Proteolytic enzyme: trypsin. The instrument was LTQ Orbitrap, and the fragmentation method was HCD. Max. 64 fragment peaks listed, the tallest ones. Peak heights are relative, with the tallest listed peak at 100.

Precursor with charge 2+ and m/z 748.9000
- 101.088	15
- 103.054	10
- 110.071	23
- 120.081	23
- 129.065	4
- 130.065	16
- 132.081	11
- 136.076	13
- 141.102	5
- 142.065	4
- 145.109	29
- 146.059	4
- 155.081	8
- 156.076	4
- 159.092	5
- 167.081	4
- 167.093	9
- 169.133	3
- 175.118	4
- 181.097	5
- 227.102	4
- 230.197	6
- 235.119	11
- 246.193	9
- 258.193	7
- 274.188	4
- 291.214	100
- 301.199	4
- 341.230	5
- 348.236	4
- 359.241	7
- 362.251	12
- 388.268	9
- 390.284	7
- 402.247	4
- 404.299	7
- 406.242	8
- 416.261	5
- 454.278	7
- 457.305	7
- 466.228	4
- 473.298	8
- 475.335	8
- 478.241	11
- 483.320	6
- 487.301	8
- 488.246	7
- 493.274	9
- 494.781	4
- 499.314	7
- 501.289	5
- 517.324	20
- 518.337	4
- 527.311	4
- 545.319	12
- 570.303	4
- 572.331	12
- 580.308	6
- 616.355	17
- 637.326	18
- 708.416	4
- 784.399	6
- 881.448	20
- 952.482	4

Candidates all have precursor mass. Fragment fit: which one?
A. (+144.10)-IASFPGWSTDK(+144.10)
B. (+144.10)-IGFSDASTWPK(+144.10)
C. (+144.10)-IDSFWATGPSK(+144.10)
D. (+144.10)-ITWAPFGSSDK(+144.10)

Option D. Count the b and y ions that match: 4 for A, 3 for B, 2 for C and 12 for D.

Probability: 99%
Assigned peaks: 291.214 is y1; 406.242 is y2; 493.274 is y3; 580.308 is y4; 637.326 is y5; 784.399 is y6; 881.448 is y7; 952.482 is y8; 258.193 is b1; 359.241 is b2; 545.319 is b3; 616.355 is b4; 274.188 is y1-NH3; 341.230 is b2-H2O; 527.311 is b3-H2O; 230.197 is a1; 517.324 is a3; 120.081 is imm(F); 159.092 is imm(W); 145.109 is whole tag